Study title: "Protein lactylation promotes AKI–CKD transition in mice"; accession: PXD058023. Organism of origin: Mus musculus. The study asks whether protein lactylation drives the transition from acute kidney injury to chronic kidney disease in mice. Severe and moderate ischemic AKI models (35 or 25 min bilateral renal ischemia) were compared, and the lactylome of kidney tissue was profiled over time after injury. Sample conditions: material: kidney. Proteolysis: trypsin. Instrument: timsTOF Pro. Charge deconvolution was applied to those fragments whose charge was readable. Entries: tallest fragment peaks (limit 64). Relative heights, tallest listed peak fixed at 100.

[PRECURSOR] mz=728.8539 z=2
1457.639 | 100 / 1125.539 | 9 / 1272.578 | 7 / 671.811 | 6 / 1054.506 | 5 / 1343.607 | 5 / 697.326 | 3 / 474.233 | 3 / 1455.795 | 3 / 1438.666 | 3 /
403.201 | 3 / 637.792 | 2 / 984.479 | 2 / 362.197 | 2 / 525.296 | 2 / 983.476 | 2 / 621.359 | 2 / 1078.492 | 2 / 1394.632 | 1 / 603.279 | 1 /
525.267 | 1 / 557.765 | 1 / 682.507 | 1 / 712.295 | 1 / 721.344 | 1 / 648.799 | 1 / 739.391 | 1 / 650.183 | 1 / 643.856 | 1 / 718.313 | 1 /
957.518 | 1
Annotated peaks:
- y4, 525.267
- y5 +K[hydroxyisobutyryl], 739.391
- y7 +ED, 983.476
- y8 +A, 1054.506
- y9 +A, 1125.539
- y10 +M[Oxidation], 1272.578
- b4, 403.201
- b5 +A, 474.233
- b6 +E, 603.279
- b7 +D, 718.313
Peptide matches:
- ALM[Oxidation]AAEDK[hydroxyisobutyryl]YSQK (90%)
Formula: C62H101N15O23S | Calculated mass: 1455.6915 Da | Explained intensity: 19% | Protein match: Tropomyosin 1, alpha (Tpm1, Q8BP43) | Taxon: Mus musculus | Order not shown by the fragments: A1-L2, Y9-K12